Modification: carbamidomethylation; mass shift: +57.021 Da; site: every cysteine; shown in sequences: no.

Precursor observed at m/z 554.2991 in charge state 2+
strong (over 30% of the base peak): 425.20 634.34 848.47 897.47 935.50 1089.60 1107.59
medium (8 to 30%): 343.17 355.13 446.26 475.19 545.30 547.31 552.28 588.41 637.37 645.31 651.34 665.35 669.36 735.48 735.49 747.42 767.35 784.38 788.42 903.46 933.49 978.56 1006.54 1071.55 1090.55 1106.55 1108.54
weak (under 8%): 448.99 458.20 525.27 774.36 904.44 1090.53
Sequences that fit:
1. TASTLSTELGK 99%
Error: +1.6 ppm
Explained intensity: 39%
Bond coverage: 7 of 10
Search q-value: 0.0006
Measured neutral mass: 1106.584 Da
Marked peaks:
mz,ion
446.26,y4
547.31,y5
634.34,y6
747.42,y7
848.47,y8
935.50,y9
1006.54,y10
1107.59,parent

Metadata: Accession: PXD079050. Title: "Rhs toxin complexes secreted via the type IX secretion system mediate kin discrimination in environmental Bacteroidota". The biological source of the sample is Chryseobacterium nematophagum. Proteolysis: trypsin. Tandem mass spectra were obtained on timsTOF HT.